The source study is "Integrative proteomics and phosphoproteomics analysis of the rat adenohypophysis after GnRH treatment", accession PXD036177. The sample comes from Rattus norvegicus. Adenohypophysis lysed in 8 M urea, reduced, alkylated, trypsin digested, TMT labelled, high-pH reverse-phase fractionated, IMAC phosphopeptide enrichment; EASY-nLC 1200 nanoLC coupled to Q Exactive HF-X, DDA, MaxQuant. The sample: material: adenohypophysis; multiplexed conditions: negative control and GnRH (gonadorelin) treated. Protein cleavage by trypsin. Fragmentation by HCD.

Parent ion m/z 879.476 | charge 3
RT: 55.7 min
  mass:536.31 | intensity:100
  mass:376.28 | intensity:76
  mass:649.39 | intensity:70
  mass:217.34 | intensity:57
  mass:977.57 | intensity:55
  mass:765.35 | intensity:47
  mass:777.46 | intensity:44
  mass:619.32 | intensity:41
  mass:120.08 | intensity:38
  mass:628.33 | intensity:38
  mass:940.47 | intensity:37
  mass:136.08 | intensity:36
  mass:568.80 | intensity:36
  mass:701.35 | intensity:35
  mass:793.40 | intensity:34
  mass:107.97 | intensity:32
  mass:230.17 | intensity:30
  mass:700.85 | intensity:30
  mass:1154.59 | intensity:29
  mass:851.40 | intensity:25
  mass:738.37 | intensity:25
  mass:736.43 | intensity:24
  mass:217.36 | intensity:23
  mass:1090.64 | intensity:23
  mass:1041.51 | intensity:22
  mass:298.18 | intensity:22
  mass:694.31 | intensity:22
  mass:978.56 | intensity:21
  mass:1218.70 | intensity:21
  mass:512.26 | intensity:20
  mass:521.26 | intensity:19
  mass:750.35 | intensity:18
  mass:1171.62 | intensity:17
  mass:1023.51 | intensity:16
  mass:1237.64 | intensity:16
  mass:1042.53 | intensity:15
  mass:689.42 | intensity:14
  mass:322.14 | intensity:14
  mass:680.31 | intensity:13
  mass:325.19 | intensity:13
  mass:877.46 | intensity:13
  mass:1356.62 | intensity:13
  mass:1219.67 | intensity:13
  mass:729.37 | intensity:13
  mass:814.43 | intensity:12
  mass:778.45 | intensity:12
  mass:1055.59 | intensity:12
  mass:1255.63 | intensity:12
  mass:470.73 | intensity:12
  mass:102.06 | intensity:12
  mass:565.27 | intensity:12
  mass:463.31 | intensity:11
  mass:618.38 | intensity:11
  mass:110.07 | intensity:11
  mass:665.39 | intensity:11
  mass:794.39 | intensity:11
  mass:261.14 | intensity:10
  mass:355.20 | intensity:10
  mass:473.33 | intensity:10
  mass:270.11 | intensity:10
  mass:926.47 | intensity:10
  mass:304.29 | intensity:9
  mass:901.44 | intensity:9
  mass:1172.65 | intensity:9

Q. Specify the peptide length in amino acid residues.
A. Its length is 19 residues.

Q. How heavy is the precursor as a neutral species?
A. The calculation (m/z − 1.00728) × 3 returns 2635.406 Da.

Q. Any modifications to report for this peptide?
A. Yes. To be listed: a TMT 6/10/11-plex tag on the N-terminus, oxidation on M1, carbamidomethylation on C18 and a TMT 6/10/11-plex tag on K19.

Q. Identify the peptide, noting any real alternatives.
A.
- (tmt)-M(ox)SSELFTLTYGALVTQLC(cam)K(tmt) (99%)

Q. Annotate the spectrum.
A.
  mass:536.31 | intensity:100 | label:y(2)+
  mass:376.28 | intensity:76 | label:y(1)+
  mass:649.39 | intensity:70 | label:y(3)+
  mass:217.34 | intensity:57 | label:?
  mass:977.57 | intensity:55 | label:y(6)+
  mass:765.35 | intensity:47 | label:?
  mass:777.46 | intensity:44 | label:y(4)+
  mass:619.32 | intensity:41 | label:?
  mass:120.08 | intensity:38 | label:imm(F)
  mass:628.33 | intensity:38 | label:?
  mass:940.47 | intensity:37 | label:b(6)+
  mass:136.08 | intensity:36 | label:imm(Y)
  mass:568.80 | intensity:36 | label:?
  mass:701.35 | intensity:35 | label:?
  mass:793.40 | intensity:34 | label:b(5)+
  mass:107.97 | intensity:32 | label:?
  mass:230.17 | intensity:30 | label:whole tag
  mass:700.85 | intensity:30 | label:?
  mass:1154.59 | intensity:29 | label:b(8)+
  mass:851.40 | intensity:25 | label:?
  mass:738.37 | intensity:25 | label:?
  mass:736.43 | intensity:24 | label:?
  mass:217.36 | intensity:23 | label:?
  mass:1090.64 | intensity:23 | label:y(7)+
  mass:1041.51 | intensity:22 | label:b(7)+
  mass:298.18 | intensity:22 | label:?
  mass:694.31 | intensity:22 | label:?
  mass:978.56 | intensity:21 | label:?
  mass:1218.70 | intensity:21 | label:y(9)+
  mass:512.26 | intensity:20 | label:?
  mass:521.26 | intensity:19 | label:?
  mass:750.35 | intensity:18 | label:?
  mass:1171.62 | intensity:17 | label:?
  mass:1023.51 | intensity:16 | label:b(7)-H2O+
  mass:1237.64 | intensity:16 | label:b(9)-H2O+
  mass:1042.53 | intensity:15 | label:?
  mass:689.42 | intensity:14 | label:?
  mass:322.14 | intensity:14 | label:int. TYG
  mass:680.31 | intensity:13 | label:b(4)+
  mass:325.19 | intensity:13 | label:?
  mass:877.46 | intensity:13 | label:?
  mass:1356.62 | intensity:13 | label:?
  mass:1219.67 | intensity:13 | label:?
  mass:729.37 | intensity:13 | label:?
  mass:814.43 | intensity:12 | label:?
  mass:778.45 | intensity:12 | label:?
  mass:1055.59 | intensity:12 | label:?
  mass:1255.63 | intensity:12 | label:b(9)+
  mass:470.73 | intensity:12 | label:?
  mass:102.06 | intensity:12 | label:imm(E)
  mass:565.27 | intensity:12 | label:?
  mass:463.31 | intensity:11 | label:?
  mass:618.38 | intensity:11 | label:?
  mass:110.07 | intensity:11 | label:?
  mass:665.39 | intensity:11 | label:?
  mass:794.39 | intensity:11 | label:?
  mass:261.14 | intensity:10 | label:?
  mass:355.20 | intensity:10 | label:?
  mass:473.33 | intensity:10 | label:?
  mass:270.11 | intensity:10 | label:?
  mass:926.47 | intensity:10 | label:?
  mass:304.29 | intensity:9 | label:?
  mass:901.44 | intensity:9 | label:?
  mass:1172.65 | intensity:9 | label:?

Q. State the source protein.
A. Trafficking protein particle complex subunit 3 (Trappc3, Q5U1Z2), residues 14 to 32.

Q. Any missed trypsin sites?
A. No site was missed.